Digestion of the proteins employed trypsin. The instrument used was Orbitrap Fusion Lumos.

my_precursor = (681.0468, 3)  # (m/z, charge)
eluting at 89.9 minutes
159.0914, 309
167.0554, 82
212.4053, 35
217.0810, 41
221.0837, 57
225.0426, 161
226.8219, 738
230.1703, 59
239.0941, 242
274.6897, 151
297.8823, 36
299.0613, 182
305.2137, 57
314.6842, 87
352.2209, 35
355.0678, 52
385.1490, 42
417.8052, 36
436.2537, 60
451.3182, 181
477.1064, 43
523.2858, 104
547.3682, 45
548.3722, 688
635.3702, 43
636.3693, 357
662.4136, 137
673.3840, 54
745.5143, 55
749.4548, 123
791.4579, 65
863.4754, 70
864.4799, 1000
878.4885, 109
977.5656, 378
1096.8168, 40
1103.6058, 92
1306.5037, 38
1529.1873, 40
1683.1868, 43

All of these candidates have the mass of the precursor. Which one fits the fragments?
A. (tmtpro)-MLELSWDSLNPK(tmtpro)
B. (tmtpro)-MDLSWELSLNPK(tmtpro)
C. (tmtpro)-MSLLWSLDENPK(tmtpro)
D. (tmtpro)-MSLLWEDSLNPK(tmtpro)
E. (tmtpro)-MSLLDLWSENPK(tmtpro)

It is E, (tmtpro)-MSLLDLWSENPK(tmtpro).

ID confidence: 99%
Peak annotations: 451.3182 -> y1 | 548.3722 -> y2 | 274.6897 -> y2²⁺ | 662.4136 -> y3 | 791.4579 -> y4 | 878.4885 -> y5 | 436.2537 -> b1 | 523.2858 -> b2 | 636.3693 -> b3 | 749.4548 -> b4 | 864.4799 -> b5 | 977.5656 -> b6 | 217.0810 -> int. SE | 159.0914 -> imm(W) | 305.2137 -> tag ion